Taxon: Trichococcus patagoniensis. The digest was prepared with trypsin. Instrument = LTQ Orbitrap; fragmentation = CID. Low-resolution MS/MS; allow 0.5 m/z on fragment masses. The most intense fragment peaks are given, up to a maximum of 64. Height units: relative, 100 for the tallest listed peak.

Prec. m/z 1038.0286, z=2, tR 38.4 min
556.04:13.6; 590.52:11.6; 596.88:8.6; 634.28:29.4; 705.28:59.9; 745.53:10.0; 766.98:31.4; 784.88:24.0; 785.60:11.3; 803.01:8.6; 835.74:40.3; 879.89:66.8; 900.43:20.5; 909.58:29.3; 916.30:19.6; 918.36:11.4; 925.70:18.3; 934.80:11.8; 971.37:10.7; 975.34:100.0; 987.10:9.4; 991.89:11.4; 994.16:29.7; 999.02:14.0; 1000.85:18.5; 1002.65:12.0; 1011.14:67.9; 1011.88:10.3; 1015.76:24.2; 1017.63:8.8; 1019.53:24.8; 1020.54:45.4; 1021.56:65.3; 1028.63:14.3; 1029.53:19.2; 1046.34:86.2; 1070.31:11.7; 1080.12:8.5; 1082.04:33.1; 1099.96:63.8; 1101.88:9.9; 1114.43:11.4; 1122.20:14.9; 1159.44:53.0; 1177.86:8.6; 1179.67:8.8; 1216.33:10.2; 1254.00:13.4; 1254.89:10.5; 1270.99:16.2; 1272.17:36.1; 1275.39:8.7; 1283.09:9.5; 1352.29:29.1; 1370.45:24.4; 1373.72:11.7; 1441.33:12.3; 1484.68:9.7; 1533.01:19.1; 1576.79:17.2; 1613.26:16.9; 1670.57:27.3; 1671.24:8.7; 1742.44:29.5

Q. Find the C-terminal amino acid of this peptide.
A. The residue is arginine (R).

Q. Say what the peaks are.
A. {"634.28": "y6", "705.28": "y7", "918.36": "y9", "975.34": "y10", "1046.34": "y11", "1159.44": "y12", "1373.72": "y14", "1670.57": "y17", "835.74": "y17(2+)", "909.58": "y18(2+)", "803.01": "b7", "916.30": "b8", "1370.45": "b13"}

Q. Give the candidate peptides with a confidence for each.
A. EQFPEATLIAGNVATAEGTR
Match confidence: 99%
Not ruled out: none in contention